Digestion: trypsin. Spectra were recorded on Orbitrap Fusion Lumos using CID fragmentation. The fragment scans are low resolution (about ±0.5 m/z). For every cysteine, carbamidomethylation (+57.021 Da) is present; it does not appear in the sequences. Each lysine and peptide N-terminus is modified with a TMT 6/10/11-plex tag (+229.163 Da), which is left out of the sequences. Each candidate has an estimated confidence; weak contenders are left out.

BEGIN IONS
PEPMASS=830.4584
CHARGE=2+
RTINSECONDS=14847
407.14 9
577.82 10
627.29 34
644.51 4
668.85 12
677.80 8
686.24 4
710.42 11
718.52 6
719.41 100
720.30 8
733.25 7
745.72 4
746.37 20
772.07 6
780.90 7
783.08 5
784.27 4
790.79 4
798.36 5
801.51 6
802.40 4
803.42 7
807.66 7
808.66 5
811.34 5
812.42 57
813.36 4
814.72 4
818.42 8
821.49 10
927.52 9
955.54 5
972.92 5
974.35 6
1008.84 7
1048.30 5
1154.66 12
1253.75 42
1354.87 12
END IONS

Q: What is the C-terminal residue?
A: W, tryptophan.

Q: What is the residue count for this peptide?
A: It contains 12 residues.

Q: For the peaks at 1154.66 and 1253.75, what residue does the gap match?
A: The gap comes to 99.09. The residue that fits is valine (V), residue mass 99.07.

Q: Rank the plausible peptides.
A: DVIEQLNLVTTW
Est. probability: 0.99

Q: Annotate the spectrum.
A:
- 407.14: y3
- 733.25: y6
- 686.24: b4
- 927.52: b6
- 1154.66: b8
- 1253.75: b9
- 1354.87: b10
- 821.49: parent-H2O^2

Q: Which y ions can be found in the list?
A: y3 and y6.

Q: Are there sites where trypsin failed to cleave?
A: None present.